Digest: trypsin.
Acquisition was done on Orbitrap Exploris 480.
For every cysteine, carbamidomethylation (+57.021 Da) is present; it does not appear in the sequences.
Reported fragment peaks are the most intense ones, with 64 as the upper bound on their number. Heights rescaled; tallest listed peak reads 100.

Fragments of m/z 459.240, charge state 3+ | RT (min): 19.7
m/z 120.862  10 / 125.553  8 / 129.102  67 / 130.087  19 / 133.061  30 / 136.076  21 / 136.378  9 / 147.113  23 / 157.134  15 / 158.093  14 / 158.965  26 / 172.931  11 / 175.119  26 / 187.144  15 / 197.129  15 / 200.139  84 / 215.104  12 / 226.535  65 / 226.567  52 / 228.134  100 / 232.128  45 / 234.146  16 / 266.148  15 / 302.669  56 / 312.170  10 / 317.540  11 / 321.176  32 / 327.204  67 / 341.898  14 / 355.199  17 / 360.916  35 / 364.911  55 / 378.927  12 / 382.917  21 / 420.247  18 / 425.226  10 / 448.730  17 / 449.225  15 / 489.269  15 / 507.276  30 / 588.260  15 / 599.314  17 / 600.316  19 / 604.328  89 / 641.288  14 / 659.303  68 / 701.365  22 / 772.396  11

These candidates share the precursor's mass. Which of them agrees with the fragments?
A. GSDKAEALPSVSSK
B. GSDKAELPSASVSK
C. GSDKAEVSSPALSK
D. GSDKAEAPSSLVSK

Candidate A, GSDKAEALPSVSSK. Matches among the b and y ions: 10 for A, 4 for B, 3 for C and 4 for D.

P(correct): 99%
Explained peaks: y1-H2O = 129.102, y1-NH3 = 130.087, y1 = 147.113, y2 = 234.146, y6++ = 302.669, y3 = 321.176, y4 = 420.247, y5-H2O = 489.269, y5 = 507.276, b6 = 588.260, y6 = 604.328, b7-H2O = 641.288, b7 = 659.303, b8 = 772.396